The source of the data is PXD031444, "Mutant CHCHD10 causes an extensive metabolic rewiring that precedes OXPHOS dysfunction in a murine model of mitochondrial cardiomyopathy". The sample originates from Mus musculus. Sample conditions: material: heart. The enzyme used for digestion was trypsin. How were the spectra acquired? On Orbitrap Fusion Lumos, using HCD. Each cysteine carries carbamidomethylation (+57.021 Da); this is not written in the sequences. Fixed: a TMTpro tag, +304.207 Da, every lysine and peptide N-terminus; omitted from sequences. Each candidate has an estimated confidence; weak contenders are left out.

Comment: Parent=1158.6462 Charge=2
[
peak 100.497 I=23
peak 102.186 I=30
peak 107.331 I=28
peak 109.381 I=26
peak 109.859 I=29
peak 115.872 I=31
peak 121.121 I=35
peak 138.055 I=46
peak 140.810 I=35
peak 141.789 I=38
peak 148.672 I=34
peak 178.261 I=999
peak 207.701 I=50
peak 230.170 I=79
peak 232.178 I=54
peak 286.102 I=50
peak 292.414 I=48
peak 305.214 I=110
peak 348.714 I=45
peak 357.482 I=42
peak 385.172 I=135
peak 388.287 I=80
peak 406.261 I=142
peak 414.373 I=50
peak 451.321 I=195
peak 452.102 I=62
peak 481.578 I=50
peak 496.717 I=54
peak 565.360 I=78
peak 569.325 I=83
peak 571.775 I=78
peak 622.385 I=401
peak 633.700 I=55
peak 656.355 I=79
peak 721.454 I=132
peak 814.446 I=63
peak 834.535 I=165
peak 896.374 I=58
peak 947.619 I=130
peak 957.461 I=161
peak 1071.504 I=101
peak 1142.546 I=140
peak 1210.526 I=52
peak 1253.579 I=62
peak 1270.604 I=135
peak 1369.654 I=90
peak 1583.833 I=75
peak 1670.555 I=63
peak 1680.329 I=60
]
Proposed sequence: TYSWDNAQVLLVGNK
Assignment confidence: 0.70
Competing matches: TYSWDNAQVILVGNK (0.30)
The sequence fits with Ile and with Leu.
Neutral mass: 2315.278 Da
Matched peaks (top candidate):
cleaved tag	305.214
b(1)	406.261
y(1)	451.321
y(2)	565.360
b(2)	569.325
y(3)	622.385
b(3)	656.355
y(4)	721.454
y(5)	834.535
y(6)	947.619
b(5)	957.461
b(6)	1071.504
b(7)	1142.546
b(8)-NH3	1253.579
b(8)	1270.604
b(9)	1369.654